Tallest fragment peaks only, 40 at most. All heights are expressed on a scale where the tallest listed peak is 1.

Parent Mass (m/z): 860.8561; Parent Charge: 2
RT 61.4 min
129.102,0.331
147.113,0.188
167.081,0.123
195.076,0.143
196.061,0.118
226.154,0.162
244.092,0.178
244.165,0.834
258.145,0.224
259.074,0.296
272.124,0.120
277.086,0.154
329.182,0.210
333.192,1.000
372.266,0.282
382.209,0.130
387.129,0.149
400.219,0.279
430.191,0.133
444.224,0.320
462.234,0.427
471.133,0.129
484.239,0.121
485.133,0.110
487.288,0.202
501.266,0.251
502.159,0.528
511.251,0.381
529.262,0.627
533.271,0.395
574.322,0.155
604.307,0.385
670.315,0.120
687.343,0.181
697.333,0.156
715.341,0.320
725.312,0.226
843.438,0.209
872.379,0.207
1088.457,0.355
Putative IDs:
- EM[+15.9949]QDLSEFC[+47.9847]SDKPK (0.90)
Mods: oxidation on M2 and trioxidation on C9
Molecular formula: C69H109N17O30S2
Monoisotopic mass: 1719.6968 Da
Precursor error: +0.5 ppm
Backbone bonds with an ion: 9 of 13
Measured neutral mass: 1719.698 Da
Order taken from the database: E1-M2, Q3-L5, S6-E7
Fragment assignments:
129.102,0.331 y1-H2O
147.113,0.188 y1
167.081,0.123 unknown
195.076,0.143 unknown
196.061,0.118 unknown
226.154,0.162 y2-H2O
244.092,0.178 unknown
244.165,0.834 y2
258.145,0.224 unknown
259.074,0.296 b2-H2O
272.124,0.120 unknown
277.086,0.154 b2
329.182,0.210 unknown
333.192,1.000 unknown
372.266,0.282 y3
382.209,0.130 unknown
387.129,0.149 b3-H2O
400.219,0.279 unknown
430.191,0.133 unknown
444.224,0.320 unknown
462.234,0.427 unknown
471.133,0.129 unknown
484.239,0.121 unknown
485.133,0.110 unknown
487.288,0.202 y4
501.266,0.251 unknown
502.159,0.528 b4-H2O
511.251,0.381 unknown
529.262,0.627 unknown
533.271,0.395 unknown
574.322,0.155 y5
604.307,0.385 unknown
670.315,0.120 unknown
687.343,0.181 unknown
697.333,0.156 unknown
715.341,0.320 unknown
725.312,0.226 y6
843.438,0.209 unknown
872.379,0.207 y7
1088.457,0.355 y9

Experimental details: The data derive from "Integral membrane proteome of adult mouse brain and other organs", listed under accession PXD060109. The sample was prepared from Mus musculus. Conditions of this sample: genotype: wild type; material: kidney; extract: integral membrane fraction (carbonate-extracted); time: adult. Digestion of the proteins employed trypsin.